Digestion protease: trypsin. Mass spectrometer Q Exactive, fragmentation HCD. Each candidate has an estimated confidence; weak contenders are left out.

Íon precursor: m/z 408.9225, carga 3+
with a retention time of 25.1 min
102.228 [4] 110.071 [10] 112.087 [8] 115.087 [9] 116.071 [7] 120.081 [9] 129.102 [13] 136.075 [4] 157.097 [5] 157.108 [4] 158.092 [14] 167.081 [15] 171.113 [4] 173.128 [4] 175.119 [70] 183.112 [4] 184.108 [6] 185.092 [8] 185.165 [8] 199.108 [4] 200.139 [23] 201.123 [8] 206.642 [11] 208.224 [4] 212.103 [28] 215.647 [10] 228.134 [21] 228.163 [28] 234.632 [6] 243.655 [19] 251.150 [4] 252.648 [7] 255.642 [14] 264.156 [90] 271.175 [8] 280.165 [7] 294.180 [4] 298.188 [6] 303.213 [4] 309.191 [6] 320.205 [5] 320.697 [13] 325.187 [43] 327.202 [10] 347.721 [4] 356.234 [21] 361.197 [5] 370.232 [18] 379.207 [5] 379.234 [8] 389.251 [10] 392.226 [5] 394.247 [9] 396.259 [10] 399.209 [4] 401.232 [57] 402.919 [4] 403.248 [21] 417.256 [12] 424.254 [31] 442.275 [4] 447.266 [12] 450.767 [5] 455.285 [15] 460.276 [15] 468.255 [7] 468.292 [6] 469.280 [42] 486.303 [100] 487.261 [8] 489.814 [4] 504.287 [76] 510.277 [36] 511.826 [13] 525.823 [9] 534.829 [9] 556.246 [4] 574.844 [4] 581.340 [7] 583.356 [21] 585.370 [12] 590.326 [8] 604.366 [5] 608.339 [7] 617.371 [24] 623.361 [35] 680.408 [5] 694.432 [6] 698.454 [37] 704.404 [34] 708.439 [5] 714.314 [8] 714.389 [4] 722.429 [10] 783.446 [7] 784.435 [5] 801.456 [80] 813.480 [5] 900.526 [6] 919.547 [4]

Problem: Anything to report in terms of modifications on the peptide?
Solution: No modifications to list.

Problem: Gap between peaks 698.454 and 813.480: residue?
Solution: Observed 115.026, residue mass 115.027, matched to aspartate (D).

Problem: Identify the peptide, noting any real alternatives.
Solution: RVRDIVPTLR - 0.99

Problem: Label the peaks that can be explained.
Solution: 112.09: R-NH3 immonium, 120.08: b2-NH3(2+), 157.11: y1-H2O, 158.09: y1-NH3, 171.11: PT-CO internal, 175.12: y1, 199.11: PT internal, 206.64: b3(2+), 243.66: y4(2+), 255.64: b4-NH3(2+), 264.16: b4(2+), 271.18: y2-NH3, 320.70: b5(2+), 370.23: b6(2+), 389.25: y3, 402.92: precursor-H2O(3+), 403.25: precursor-NH3(3+), 460.28: b8-H2O(2+), 468.29: y4-H2O, 469.28: b8(2+), 486.30: y4, 510.28: b4-NH3, 525.82: b9(2+), 534.83: y9(2+), 585.37: y5, 623.36: b5-NH3, 698.45: y6, 722.43: b6-NH3, 813.48: y7, 919.55: b8-H2O

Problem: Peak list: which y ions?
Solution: y1, y3, y4, y5, y6, y7 and y9.